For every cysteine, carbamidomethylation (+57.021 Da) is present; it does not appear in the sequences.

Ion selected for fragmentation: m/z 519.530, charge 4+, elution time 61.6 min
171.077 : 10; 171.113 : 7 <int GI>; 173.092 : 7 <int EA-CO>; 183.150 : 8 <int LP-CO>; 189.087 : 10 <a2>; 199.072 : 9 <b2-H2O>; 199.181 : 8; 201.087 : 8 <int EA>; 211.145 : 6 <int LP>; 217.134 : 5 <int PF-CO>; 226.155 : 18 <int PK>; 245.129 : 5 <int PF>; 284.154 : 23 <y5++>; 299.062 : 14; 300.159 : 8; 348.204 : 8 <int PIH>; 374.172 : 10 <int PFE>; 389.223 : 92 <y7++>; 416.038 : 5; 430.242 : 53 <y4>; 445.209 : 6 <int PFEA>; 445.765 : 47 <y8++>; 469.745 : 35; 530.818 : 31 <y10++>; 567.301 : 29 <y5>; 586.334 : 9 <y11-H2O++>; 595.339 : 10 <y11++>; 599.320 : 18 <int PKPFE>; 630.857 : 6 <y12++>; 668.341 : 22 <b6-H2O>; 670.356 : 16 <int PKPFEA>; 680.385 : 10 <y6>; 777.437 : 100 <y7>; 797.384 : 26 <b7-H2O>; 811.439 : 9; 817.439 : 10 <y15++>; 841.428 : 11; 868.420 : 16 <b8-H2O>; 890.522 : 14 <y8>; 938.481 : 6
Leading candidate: ESPKPFEAEGILPIHPSAR (0.99)
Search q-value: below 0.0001 | Source protein: NADH dehydrogenase [ubiquinone] flavoprotein 3, mitochondrial (Ndufv3, G3HLE5) | Position in protein: 277-295 | Organism: Cricetulus griseus | Neutral mass: 2074.091 Da | Residues whose order the peaks leave open: E1-K4, P5-E7, G10-I11, P16-R19

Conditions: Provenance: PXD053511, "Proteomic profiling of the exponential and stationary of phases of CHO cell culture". The sample was sourced from Cricetulus griseus. Cells treated briefly with cycloheximide, pelleted, RIPA lysis with sonication, semi-automated SP3 tryptic digestion; nano-LC C18 (50 cm PepMap) 140 min gradient, Orbitrap Eclipse positive-mode DDA with HCD, Orbitrap MS2. Peptides were produced with trypsin as the protease. The spectra come from Orbitrap Eclipse, and fragmentation was by HCD.